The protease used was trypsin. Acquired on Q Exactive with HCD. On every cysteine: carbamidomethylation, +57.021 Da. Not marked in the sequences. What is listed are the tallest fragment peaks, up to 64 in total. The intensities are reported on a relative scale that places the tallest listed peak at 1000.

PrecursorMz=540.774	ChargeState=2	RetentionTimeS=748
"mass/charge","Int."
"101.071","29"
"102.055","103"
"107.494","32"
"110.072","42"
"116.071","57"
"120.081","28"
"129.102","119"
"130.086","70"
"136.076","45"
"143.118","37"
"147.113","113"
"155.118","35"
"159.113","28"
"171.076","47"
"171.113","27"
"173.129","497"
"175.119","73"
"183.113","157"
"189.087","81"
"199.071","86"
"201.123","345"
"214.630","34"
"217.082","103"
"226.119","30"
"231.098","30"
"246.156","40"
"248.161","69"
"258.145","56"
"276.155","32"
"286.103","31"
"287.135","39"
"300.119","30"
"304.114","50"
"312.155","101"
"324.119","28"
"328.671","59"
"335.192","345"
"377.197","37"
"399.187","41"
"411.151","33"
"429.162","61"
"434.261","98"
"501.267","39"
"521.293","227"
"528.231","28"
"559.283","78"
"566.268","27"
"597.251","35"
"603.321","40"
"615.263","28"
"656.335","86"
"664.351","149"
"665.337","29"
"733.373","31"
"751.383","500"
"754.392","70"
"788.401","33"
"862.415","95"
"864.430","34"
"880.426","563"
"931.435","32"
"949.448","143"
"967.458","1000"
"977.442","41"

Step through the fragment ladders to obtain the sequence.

Precursor m/z = 540.774, charge = 2+, neutral mass = 1079.533 Da.

Series: y; read from: C-terminus; start: water plus a proton (19.018):
y1 147.113: +128.095 = K
y2 248.161: +101.048 = T
y3 335.192: +87.031 = S
y4 434.261: +99.069 = V
y5 521.293: +87.032 = S
y6 664.351: +143.058 = E(+14.02)
y7 751.383: +87.032 = S
y8 880.426: +129.043 = E
y9 967.458: +87.032 = S
Step from the last y ion to MH+: 113.08 = L/I

The peptide matched here is ISESE[Methyl]SVSTK; its mass is calculated as 1079.535 Da. Caveat: nothing in these steps tells L from I.

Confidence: 0.90
Interpreted peaks: 147.113 y1, 248.161 y2, 335.192 y3, 434.261 y4, 521.293 y5, 664.351 y6, 751.383 y7, 880.426 y8, 967.458 y9, 201.123 b2, 129.102 y1-H2O, 130.086 y1-NH3, 733.373 y7-H2O, 862.415 y8-H2O, 949.448 y9-H2O, 183.113 b2-H2O, 312.155 b3-H2O, 399.187 b4-H2O, 173.129 a2, 171.076 ST-H2O internal, 189.087 ST internal, 199.071 SE-H2O internal, 217.082 SE internal, 231.098 SE[Methyl] internal, 286.103 SES-H2O internal, 304.114 SES internal, 102.055 imm E